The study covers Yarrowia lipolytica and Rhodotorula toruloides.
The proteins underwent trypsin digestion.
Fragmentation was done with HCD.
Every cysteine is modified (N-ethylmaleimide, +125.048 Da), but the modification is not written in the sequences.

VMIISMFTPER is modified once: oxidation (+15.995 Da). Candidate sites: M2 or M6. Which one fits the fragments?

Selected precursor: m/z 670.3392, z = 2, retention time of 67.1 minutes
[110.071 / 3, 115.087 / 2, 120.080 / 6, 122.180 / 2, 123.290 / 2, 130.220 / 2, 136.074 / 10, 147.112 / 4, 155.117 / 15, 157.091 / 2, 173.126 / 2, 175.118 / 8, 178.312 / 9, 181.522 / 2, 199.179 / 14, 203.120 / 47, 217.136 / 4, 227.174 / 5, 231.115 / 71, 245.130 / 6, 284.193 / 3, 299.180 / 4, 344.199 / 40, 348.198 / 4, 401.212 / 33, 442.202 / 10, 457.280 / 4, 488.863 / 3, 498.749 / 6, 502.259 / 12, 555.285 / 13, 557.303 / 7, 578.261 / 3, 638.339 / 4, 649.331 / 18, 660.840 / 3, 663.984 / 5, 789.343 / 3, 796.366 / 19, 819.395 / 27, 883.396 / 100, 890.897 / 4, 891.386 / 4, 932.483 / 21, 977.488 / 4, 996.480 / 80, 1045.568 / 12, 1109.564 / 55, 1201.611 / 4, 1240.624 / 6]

The site is M6, and the peptide is written VMIISM[+15.9949]FTPER. The fragment evidence, b2 at 231.115, y7 at 883.396 and y8 at 996.480, agrees with M6 but not with M2.

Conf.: 0.99
Peaks accounted for:
120.080  imm. F
175.118  y1
199.179  int(II-CO)
203.120  a2
217.136  int(MI-CO)
227.174  int(II)
231.115  b2
245.130  int(MI)
344.199  b3
401.212  y3
442.202  y7++
457.280  b4
498.749  y8++
502.259  y4
555.285  y9++
638.339  prec-CH4SO++
649.331  y5
796.366  y6
819.395  y7-CH4SO
883.396  y7
932.483  y8-CH4SO
996.480  y8
1045.568  y9-CH4SO
1109.564  y9
1240.624  y10